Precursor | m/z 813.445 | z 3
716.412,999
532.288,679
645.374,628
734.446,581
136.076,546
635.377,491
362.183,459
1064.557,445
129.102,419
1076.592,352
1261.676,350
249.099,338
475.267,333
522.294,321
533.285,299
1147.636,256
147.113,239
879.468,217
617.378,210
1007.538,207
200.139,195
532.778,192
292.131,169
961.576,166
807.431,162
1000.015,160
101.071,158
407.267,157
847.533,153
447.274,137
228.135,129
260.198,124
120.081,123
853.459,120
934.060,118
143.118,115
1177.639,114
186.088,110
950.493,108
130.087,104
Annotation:
y1+ +K	147.113
y2+ +I	260.198
y3+ +F	407.267
y4+ +D	522.294
y5+ +I	635.377
y6+ +V	734.446
y7+ +L	847.533
y8+ +N	961.576
y9+ +D	1076.592
y10+ +A	1147.636
y11+ +N	1261.676
b2+ +(-17.03)-QH	249.099
b3+ +L	362.183
b4+ +L	475.267
b5+ +G	532.288
b6+ +L	645.374
b7+ +A	716.412
b8+ +Y	879.468
b9+ +Q	1007.538
b10+ +G	1064.557
b10++	532.778
b11+ +L	1177.639
y1-H2O+	129.102
y1-NH3+	130.087
b18-NH3++	950.493
a4+	447.274
a6+	617.378
p-H2O+++	807.431
int. QG	186.088
int. LN-CO	200.139
int. LN	228.135
int. YQ	292.131
imm Q	101.071
imm F	120.081
imm Y	136.076
Putative peptide: (-17.03)-QHLLGLAYQGLNADNLVIDFIK
P(correct): 0.99
Modifications: cyclisation to pyroglutamate on the N-terminus
Molecular formula: C113H176N28O32
Bond coverage: 20 of 21
From protein: Methyl-coenzyme M reductase subunit beta (mcrB, Q6LWZ9)
Observed mass: 2437.313 Da
Residues whose order the peaks leave open: Q1-H2

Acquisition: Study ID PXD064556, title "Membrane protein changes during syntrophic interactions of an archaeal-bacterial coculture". Organisms in this study: Nitratidesulfovibrio vulgaris str. Hildenborough and Methanococcus maripaludis S2. Recorded for this sample: treatment: monoculture; material: whole cells; medium: CCMA medium, anaerobic, 37 °C; time: stationary phase. Protease used: trypsin. Instrument: Orbitrap Exploris 480; fragmentation: HCD.